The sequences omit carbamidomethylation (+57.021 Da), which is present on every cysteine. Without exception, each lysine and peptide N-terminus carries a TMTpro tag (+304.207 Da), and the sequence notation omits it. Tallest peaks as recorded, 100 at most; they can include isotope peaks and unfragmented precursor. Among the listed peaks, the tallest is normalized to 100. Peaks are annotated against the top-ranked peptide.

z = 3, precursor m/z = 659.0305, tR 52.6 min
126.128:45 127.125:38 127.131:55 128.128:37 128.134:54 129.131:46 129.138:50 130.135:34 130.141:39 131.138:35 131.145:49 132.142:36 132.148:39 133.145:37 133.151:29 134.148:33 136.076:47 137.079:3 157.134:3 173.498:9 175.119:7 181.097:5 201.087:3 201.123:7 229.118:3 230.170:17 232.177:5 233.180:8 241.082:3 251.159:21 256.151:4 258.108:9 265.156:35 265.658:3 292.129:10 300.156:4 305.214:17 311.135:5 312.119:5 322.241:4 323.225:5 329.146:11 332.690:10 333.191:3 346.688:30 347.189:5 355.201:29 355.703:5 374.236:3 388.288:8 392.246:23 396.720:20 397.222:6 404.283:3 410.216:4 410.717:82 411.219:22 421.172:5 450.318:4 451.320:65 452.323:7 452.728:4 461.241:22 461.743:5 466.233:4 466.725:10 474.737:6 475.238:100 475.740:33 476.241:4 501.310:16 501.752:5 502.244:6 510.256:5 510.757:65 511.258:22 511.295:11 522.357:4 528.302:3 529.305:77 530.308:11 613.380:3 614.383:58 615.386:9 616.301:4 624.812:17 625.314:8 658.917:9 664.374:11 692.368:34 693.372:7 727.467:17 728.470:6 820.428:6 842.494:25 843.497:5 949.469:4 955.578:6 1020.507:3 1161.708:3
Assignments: 451.32 y1 | 614.38 y2 | 727.47 y3 | 842.49 y4 | 955.58 y5 | 392.25 b1 | 529.31 b2 | 265.16 b2^2+ | 692.37 b3 | 346.69 b3^2+ | 820.43 b4 | 410.72 b4^2+ | 949.47 b5 | 475.24 b5^2+ | 1020.51 b6 | 510.76 b6^2+ | 624.81 b8^2+ | 511.30 b2-18 | 256.15 b2-18^2+ | 466.23 b5-18^2+ | 466.73 b5-17^2+ | 501.75 b6-18^2+ | 502.24 b6-17^2+ | 616.30 b8-17^2+ | 501.31 a2 | 664.37 a3 | 201.09 int EA | 201.12 int ID-28 | 229.12 int ID | 258.11 int QE | 292.13 int YQ | 300.16 int AID | 311.14 int QEA-18 | 329.15 int QEA | 421.17 int YQE | 136.08 imm(Y) | 305.21 whole tag | 126.13 reporter ion | 127.13 reporter ion | 127.13 reporter ion | 128.13 reporter ion | 128.13 reporter ion | 129.13 reporter ion | 129.14 reporter ion | 130.14 reporter ion | 130.14 reporter ion | 131.14 reporter ion | 131.15 reporter ion | 132.14 reporter ion | 132.15 reporter ion | 133.15 reporter ion | 133.15 reporter ion | 134.15 reporter ion | 137.08 imm(Y) 13C | 265.66 b2^2+ 13C | 347.19 b3^2+ 13C | 411.22 b4^2+ 13C | 452.32 y1 13C | 475.74 b5^2+ 13C | 476.24 b5^2+ 13C2 | 511.26 b6^2+ 13C | 530.31 b2 13C | 615.39 y2 13C | 625.31 b8^2+ 13C | 693.37 b3 13C | 728.47 y3 13C | 843.50 y4 13C
Candidate: SHYQEAIDIYK (confidence 0.99)
Modified residues: only the fixed ones
Formula: C78[13C]14H141N17[15N]4O26
Precursor mass error: -0.6 ppm
Backbone bonds with an ion: 10 of 10
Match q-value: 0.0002
From protein: Intraflagellar transport protein 56 (Ift56, Q5U2N8)
Location: 165-175
Species: Rattus norvegicus
Measured neutral mass: 1974.070 Da

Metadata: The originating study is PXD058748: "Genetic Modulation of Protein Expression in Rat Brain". Sample from Rattus norvegicus. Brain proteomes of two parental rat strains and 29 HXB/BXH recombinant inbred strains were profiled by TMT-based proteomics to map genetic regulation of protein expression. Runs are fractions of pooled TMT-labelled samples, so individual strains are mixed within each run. Digestion was done with trypsin. The instrument in this experiment was Orbitrap Fusion; ions were fragmented by HCD.